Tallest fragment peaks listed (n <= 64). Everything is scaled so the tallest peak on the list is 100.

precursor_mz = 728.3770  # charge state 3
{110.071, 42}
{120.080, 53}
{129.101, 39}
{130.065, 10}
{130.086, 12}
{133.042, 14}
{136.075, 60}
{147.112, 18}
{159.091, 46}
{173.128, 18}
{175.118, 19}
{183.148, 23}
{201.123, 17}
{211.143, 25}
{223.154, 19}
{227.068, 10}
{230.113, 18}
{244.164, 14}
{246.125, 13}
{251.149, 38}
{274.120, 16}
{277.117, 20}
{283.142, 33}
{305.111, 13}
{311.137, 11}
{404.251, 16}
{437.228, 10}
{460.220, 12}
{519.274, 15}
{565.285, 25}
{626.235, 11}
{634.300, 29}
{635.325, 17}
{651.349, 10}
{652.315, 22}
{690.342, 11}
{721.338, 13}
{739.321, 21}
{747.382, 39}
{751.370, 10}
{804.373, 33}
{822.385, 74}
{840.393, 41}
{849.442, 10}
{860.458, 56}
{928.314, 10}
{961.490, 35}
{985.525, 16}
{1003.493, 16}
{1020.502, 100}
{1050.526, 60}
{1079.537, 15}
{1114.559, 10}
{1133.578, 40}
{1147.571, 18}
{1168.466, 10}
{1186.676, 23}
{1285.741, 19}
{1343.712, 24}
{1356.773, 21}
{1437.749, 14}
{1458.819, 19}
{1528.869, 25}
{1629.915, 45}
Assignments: y1 +K at 147.11, y3 +KE at 404.25, y4 +D at 519.27, y5 +D at 634.30, y6 +I at 747.38, y7 +L at 860.46, y8 +C[Carbamidomethyl] at 1020.50, y9 +I at 1133.58, y11 +PL at 1343.71, b2 +HL at 251.15, b3 +W at 437.23, b4 +Q at 565.29, b4 2+ at 283.14, b5 +S at 652.32, b7 +ST at 840.39, b9 +PL at 1050.53, y1-H2O at 129.10, y1-NH3 at 130.09, y2-NH3 2+ at 130.07, b6-H2O at 721.34, b7-H2O at 822.39, b8-H2O 2+ at 460.22, a2 at 223.15, int(PL-CO) at 183.15, int(PL) at 211.14, int(IC[Carbamidomethyl]-CO) at 246.13, int(IC[Carbamidomethyl]) at 274.12, Imm-H at 110.07, Imm-C(cam) at 133.04, Imm-W at 159.09
Peptide: HLWQSSTPLIC[Carbamidomethyl]LIDDKEK, 0.99
Modified residues: carbamidomethylation on C11; Molecular formula: C97H155N25O30S; Monoisotopic mass: 2182.1092 Da; Precursor error: -0.0 ppm; Matched intensity: 58%; Backbone bonds with an ion: 13 of 17; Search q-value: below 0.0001; Source protein: Interferon-induced very large GTPase 1 (Gvin1, Q80SU7); Position in protein: 1170-1187; Order not shown by the fragments: H1-L2, S6-T7, P8-L9, K16-E17

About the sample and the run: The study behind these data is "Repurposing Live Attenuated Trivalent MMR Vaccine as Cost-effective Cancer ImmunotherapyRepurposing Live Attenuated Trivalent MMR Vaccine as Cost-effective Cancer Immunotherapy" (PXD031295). The origin of the sample is Mus musculus. The sample: strain: Hepa 1-6 syngeneic tumor; material: tumor tissue, formalin-fixed paraffin-embedded. The peptides result from digestion with trypsin. Note that the instrument was Orbitrap Exploris 480.